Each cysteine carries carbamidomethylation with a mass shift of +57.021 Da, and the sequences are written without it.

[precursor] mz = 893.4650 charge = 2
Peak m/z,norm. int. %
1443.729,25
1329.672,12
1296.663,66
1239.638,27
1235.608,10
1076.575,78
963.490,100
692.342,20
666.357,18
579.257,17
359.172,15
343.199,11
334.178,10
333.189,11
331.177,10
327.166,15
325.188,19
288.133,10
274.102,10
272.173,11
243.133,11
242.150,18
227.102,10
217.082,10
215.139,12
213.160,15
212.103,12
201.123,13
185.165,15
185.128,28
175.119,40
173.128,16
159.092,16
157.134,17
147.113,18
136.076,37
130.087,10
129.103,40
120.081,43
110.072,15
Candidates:
1. IAGTFGYLAPEYAVTGR, low, 50%
2. LAGTFGYLAPEYAVTGR, low, 50%
I/L variants: identical fragment masses.
Fragment ions, assuming the first: 175.12 = y1, 333.19 = y3, 666.36 = y6, 963.49 = y9, 1076.58 = y10, 1239.64 = y11, 1296.66 = y12, 1443.73 = y13, 185.13 = b2, 242.15 = b3, 343.20 = b4, 325.19 = b4-H2O, 692.34 = b7-H2O, 157.13 = a2, 173.13 = int. VT-CO, 201.12 = int. VT, 227.10 = int. PE, 334.18 = int. GYL, 120.08 = imm F, 136.08 = imm Y

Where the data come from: Proteolytic enzyme: trypsin. Mass spectrometer: Q Exactive.